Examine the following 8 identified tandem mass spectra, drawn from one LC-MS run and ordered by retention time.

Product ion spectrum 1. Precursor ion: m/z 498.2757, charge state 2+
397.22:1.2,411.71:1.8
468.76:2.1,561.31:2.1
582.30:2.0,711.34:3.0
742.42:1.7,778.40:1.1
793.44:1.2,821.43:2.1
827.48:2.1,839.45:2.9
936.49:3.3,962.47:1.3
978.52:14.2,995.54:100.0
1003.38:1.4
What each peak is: 397.22: b3-17, 411.71: y6-17^2, 561.31: b4, 582.30: y4, 711.34: y5, 793.44: a6, 821.43: b6, 839.45: y6, 995.54: parent
Likeliest peptide: RKEFPYR
Conf.: good, 90%
Precursor error: +2.0 ppm | Share of listed intensity explained: 81% | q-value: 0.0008 | Source protein: Complement C5 (C5, P01031) | Location: 956-962

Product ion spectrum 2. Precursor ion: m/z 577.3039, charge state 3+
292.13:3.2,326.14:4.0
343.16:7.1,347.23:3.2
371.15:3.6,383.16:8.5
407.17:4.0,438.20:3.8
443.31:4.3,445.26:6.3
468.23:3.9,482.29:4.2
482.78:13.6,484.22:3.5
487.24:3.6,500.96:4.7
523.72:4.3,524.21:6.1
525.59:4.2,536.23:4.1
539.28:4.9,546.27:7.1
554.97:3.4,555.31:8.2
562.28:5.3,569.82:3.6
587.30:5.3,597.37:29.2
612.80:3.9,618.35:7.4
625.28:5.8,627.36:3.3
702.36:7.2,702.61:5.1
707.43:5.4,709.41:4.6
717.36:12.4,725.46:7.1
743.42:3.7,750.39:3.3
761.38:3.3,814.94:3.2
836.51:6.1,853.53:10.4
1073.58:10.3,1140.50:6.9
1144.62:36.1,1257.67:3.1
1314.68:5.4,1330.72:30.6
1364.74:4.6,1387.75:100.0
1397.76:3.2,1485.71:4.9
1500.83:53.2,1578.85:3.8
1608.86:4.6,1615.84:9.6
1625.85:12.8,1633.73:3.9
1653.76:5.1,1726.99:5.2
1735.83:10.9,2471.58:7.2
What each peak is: 292.13: internal YQ, 326.14: b3-17, 343.16: b3, 383.16: b4-17, 407.17: internal GWY, 443.31: y4, 482.78: y9-17^2, 597.37: y6, 725.46: y7, 836.51: y8-17, 853.53: y8, 1330.72: y11, 1387.75: y12, 1500.83: y13, 1615.84: y14
Likeliest peptide: NDLGWYQQKPGKAPK
Conf.: firm, 99%
Precursor error: -2.8 ppm | Share of listed intensity explained: 50% | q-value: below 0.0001

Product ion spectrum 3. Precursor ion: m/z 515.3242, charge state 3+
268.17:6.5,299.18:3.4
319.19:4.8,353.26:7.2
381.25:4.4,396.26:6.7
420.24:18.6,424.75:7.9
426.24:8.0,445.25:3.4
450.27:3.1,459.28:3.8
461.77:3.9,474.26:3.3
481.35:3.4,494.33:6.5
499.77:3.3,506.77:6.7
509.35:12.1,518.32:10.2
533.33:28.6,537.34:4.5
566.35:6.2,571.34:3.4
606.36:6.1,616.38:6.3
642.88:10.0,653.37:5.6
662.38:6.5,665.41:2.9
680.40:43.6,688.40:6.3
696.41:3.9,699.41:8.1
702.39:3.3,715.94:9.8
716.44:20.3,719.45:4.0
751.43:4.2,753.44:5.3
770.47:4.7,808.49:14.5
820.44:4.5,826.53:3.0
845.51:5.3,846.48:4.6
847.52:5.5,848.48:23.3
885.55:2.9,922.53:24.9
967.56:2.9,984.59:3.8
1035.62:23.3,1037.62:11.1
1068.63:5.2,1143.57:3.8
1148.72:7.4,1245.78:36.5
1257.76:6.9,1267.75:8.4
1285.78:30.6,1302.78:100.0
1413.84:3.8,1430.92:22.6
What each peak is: 268.17: internal GPL, 319.19: y3, 396.26: b4, 420.24: y4, 461.77: y8^2, 481.35: a5, 509.35: b5, 518.32: y9^2, 533.33: y5, 566.35: y10-17^2, 642.88: y12-18^2, 662.38: y6-18, 680.40: y6, 715.94: y13^2, 719.45: b7-17, 808.49: y7, 922.53: y8, 1035.62: y9, 1148.72: y10, 1245.78: y11, 1285.78: y12-17, 1302.78: y12, 1413.84: y13-17
Likeliest peptide: LKGPLLNKFLTTAK
Conf.: firm, 99%
Precursor error: +0.7 ppm | Share of listed intensity explained: 62% | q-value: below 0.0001 | Source protein: Complement C3 (C3, P01024) | Location: 1202-1215

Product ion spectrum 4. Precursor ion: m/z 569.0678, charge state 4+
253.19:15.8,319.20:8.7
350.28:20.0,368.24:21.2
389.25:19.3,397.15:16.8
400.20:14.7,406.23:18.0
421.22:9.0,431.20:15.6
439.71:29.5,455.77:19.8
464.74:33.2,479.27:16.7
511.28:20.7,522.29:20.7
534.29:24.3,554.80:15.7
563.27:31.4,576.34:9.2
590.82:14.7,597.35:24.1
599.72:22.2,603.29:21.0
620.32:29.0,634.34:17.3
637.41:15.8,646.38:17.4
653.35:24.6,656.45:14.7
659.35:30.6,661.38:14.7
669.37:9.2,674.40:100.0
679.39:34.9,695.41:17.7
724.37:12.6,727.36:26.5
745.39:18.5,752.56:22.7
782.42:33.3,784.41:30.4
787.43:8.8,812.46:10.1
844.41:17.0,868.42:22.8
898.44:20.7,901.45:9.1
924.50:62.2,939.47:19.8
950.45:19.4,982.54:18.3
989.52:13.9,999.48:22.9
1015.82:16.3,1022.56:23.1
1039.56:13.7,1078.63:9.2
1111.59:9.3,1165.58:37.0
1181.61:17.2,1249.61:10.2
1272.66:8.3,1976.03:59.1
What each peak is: 389.25: y3, 406.23: y6^2, 455.77: y7^2, 479.27: internal RPPQ, 511.28: y8-18^2, 659.35: y16^3, 674.40: y5, 1039.56: y8, 1976.03: y16
Likeliest peptide: IALETERPPQVEVHVWTIR
Conf.: good, 90%
Precursor error: +4.1 ppm | Share of listed intensity explained: 22% | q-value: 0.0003 | Source protein: Chordin-like protein 1 (CHRDL1, Q9BU40) | Location: 364-382

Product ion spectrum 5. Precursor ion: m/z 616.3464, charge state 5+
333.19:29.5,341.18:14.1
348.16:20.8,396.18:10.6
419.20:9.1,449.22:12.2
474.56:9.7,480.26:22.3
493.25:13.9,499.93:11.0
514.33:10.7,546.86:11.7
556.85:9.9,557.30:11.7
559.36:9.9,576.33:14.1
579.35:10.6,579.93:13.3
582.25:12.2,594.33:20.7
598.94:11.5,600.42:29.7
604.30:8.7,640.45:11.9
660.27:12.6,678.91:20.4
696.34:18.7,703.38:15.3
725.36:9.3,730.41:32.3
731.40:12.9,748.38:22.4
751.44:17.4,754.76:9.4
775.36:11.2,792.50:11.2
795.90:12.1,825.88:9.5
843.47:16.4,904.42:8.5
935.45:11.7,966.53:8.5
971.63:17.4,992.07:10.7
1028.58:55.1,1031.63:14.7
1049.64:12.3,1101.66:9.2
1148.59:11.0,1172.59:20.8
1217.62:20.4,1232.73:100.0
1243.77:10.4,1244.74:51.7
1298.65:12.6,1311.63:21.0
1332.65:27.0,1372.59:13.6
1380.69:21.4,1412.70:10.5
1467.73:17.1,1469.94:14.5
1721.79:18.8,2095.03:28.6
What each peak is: 333.19: y3, 348.16: b3, 480.26: y4, 678.91: y12^2, 730.41: y6, 748.38: b12^2, 795.90: b13-18^2, 843.47: y7, 1028.58: y9, 1332.65: b11
Likeliest peptide: SPYIDKITHYNYLILSKGKIIHFGTR
Conf.: good, 90%
Precursor error: +3.1 ppm | Share of listed intensity explained: 23% | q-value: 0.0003 | Source protein: Complement C5 (C5, P01031) | Location: 490-515

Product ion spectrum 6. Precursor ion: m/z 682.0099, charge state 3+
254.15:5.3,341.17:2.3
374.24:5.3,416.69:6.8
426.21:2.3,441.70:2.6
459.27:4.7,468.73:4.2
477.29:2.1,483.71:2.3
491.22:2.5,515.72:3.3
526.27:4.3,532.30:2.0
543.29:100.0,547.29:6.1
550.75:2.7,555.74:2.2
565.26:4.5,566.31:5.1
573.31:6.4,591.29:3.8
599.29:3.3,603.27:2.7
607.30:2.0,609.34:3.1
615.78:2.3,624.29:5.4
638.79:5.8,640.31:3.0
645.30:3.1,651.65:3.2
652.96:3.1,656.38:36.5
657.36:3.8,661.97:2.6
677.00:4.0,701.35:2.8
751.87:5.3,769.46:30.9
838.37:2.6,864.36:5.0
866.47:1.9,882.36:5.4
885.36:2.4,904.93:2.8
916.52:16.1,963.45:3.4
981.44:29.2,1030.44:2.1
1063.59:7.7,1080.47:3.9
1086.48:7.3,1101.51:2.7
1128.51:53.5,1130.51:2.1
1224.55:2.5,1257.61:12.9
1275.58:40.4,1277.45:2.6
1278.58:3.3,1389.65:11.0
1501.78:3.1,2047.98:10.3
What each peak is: 374.24: internal FIL, 491.22: b9^2, 526.27: y5-17, 532.30: y9^2, 543.29: y5, 555.74: b10-18^2, 656.38: y6, 769.46: y7, 864.36: b8-18, 882.36: b8, 916.52: y8, 981.44: b9, 1063.59: y9, 1128.51: b10, 1275.58: b11
Likeliest peptide: MDYKGDATVFFILPNQGK
Conf.: good, 90%
Precursor error: -2.8 ppm | Share of listed intensity explained: 63% | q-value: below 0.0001 | Source protein: Kallistatin (SERPINA4, P29622) | Location: 268-285

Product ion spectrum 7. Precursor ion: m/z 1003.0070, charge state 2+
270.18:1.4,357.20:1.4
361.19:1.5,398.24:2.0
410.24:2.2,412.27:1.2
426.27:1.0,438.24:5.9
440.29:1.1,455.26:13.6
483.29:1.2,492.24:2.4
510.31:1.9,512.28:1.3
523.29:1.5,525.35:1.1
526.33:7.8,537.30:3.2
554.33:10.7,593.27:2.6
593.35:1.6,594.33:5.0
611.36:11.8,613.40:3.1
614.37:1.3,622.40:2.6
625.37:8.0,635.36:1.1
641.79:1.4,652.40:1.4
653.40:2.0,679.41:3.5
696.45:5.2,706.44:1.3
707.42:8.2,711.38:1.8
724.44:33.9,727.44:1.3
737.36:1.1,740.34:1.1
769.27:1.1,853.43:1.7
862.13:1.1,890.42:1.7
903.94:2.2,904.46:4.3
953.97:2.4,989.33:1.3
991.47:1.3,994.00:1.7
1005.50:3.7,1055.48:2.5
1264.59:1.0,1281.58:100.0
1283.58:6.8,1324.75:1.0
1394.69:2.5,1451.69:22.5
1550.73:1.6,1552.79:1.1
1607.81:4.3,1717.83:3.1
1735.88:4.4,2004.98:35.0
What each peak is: 270.18: b3, 361.19: y3, 398.24: b4, 438.24: b5-17, 455.26: b5, 537.30: b6-17, 554.33: b6, 594.33: b7-17, 611.36: b7, 724.44: b8, 740.34: y6, 853.43: y7, 903.94: y17^2, 994.00: parent-18^2, 1055.48: y9, 1281.58: y11, 1451.69: y13, 1717.83: y16-18
Likeliest peptide: VVAQGVGIPEDSIFTMADR
Conf.: firm, 99%
Precursor error: +0.4 ppm | Share of listed intensity explained: 60% | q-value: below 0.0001 | Source protein: Protein AMBP (AMBP, P02760) | Location: 167-185

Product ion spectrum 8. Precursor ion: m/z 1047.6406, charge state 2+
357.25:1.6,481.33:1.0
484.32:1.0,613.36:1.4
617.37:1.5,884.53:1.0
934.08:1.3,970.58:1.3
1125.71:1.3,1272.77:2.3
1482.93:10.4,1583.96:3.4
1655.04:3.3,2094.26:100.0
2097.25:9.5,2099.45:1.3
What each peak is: 357.25: y3, 617.37: y5, 884.53: y8, 934.08: y17^2, 1125.71: y10, 1272.77: y11, 1482.93: y13, 1583.96: y14, 2094.26: parent
Likeliest peptide: LNLVATPLFLKPGIPYPIK
Conf.: good, 90%
Precursor error: +0.7 ppm | Share of listed intensity explained: 87% | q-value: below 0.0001 | Source protein: Complement C5 (C5, P01031) | Location: 354-372

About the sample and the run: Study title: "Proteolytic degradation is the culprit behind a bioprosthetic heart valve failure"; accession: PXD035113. The biological material was derived from Homo sapiens. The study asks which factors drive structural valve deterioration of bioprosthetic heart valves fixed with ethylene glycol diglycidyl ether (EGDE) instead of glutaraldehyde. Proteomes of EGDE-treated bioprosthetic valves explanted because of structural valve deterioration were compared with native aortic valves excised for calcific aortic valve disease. Digested with trypsin. MS used: maXis.